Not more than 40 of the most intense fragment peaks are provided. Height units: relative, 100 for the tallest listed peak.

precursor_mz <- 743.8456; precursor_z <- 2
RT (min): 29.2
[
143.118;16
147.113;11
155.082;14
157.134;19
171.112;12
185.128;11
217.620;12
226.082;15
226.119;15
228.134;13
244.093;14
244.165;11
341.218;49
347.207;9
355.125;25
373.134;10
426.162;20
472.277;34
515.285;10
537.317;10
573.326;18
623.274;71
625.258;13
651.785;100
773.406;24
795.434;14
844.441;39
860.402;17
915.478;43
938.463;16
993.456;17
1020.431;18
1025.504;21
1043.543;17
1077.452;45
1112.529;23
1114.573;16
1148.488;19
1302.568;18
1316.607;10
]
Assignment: ALGPAGC(cam)ETDSSPPK
Confidence: 0.99
Mods: carbamidomethylation on C7 | Formula: C61H99N17O24S | Calculated mass: 1485.6770 Da | Precursor error: -0.2 ppm | Matched intensity: 51% | Backbone bonds with an ion: 10 of 14 | Taxon: Bos taurus | Precursor neutral mass: 1485.677 Da
Marked peaks: y13 2+ (651.785), y12 2+ (623.274), y3 (341.218), y10 (1077.452), y11 (1148.488), a2 (157.134), y9 (1020.431), y13 (1302.568), y8 (860.402), LG-CO internal (143.118), GPA internal (226.119), GP internal (155.082), LG internal (171.112), y2 (244.165), b2 (185.128), y1 (147.113), y5 (515.285)

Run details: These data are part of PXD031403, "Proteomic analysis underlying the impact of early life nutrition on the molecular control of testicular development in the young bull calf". This one is from Bos taurus. The proteins underwent trypsin digestion. Acquired on Q Exactive with HCD.